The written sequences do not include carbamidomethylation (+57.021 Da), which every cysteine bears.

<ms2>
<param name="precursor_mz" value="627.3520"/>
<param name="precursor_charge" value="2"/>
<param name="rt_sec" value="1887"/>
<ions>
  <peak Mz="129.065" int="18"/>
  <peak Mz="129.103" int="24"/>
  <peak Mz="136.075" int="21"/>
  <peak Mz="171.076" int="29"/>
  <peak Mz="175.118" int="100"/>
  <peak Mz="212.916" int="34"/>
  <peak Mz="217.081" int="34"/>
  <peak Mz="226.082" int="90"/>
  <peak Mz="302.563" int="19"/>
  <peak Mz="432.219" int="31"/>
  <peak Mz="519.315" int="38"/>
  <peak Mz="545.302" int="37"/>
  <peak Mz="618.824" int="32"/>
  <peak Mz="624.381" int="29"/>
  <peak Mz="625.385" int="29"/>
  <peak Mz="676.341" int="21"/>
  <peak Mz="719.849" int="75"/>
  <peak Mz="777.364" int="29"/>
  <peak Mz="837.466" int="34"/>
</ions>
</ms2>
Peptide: TDSPARPGLIAR
Probability: 60%
Could also be: -
Peaks accounted for: 175.12 (y1); 519.32 (y10++); 217.08 (b2)

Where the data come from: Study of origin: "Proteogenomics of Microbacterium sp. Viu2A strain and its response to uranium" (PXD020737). Sample origin: Microbacterium sp. Recorded for this sample: strain: Viu2A. Peptides were produced with trypsin as the protease. What were the spectra measured on? Q Exactive HF.